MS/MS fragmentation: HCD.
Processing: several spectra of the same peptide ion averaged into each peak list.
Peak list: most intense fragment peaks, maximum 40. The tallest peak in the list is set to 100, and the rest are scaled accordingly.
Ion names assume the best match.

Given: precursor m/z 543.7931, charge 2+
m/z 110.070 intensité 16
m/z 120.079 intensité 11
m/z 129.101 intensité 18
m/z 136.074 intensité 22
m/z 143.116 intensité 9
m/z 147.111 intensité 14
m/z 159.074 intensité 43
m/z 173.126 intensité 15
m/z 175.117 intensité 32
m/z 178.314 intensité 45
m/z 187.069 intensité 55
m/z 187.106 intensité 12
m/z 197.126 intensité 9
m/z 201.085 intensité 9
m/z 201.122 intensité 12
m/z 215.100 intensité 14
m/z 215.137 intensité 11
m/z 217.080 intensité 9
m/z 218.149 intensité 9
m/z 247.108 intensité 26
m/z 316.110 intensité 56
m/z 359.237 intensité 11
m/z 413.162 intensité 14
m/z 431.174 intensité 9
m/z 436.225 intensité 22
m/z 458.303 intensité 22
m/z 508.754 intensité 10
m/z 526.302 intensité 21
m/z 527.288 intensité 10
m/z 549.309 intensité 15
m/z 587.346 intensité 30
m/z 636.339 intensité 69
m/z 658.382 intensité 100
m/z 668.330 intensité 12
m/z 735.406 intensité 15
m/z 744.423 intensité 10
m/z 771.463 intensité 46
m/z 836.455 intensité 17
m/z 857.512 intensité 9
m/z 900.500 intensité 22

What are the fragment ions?
159.074: a2; 175.117: y1; 187.069: b2; 201.085: internal AE; 316.110: b3; 359.237: y3; 458.303: y4; 587.346: y5; 658.382: y6; 771.463: y7; 900.500: y8

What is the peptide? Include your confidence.
1. DAEIAEVLAR: 0.99

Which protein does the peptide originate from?
Chaperone protein ClpB (clpB, P63284), residues 533 to 542.

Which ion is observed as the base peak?
The ion y6 accounts for m/z 658.382: the last 6 residues (AEVLAR), charge 1+.